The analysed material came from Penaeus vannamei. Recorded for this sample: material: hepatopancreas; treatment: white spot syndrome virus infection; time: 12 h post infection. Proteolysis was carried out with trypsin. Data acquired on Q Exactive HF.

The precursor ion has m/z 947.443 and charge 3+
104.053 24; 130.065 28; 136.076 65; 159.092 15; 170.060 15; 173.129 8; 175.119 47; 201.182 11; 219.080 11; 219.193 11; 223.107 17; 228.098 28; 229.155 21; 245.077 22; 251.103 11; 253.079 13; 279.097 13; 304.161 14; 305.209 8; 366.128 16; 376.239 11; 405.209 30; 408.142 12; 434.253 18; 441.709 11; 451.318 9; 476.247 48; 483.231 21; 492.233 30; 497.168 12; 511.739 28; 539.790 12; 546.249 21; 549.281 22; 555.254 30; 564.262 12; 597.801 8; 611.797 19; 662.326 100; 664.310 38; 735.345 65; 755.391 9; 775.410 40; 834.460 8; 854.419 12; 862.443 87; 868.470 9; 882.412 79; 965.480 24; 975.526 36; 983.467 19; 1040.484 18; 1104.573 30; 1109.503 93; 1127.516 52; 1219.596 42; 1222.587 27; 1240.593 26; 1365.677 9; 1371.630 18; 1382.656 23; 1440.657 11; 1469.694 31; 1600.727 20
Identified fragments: 175.119 (y1), 304.161 (y2), 405.209 (y3), 476.247 (y4), 662.326 (y5), 775.410 (y6), 862.443 (y7), 975.526 (y8), 1104.573 (y9), 1219.596 (y10), 1382.656 (y11), 1469.694 (y12), 1600.727 (y13), 434.253 (b1), 549.281 (b2), 664.310 (b3), 735.345 (b4), 882.412 (b5), 983.467 (b6), 1040.484 (b7), 1127.516 (b8), 1240.593 (b9), 1371.630 (b10), 1109.503 (b8-18), 1222.587 (b9-18), 1440.657 (b11-18), 854.419 (a5), 219.080 (int(MS)), 223.107 (int(SY-28)), 245.077 (int(DE)), 251.103 (int(SY)), 279.097 (int(YD)), 366.128 (int(SYD)), 408.142 (int(YDE)), 497.168 (int(MSYD)), 104.053 (immonium M), 136.076 (immonium Y), 159.092 (immonium W)
Suggested sequence: (+304.21)-EDDAFTGSIMSYDELSIWATER
Probability correct: 99%
PTMs: an iTRAQ 8-plex tag on the N-terminus
Calculated mass: 2839.3165 Da
Share of listed intensity explained: 75%
Bonds covered: 21 of 21
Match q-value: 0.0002
Source protein: Endoplasmic reticulum resident protein 44 (C7M84_002012, A0A423TS36)
Position in protein: 18-39
Species: Penaeus vannamei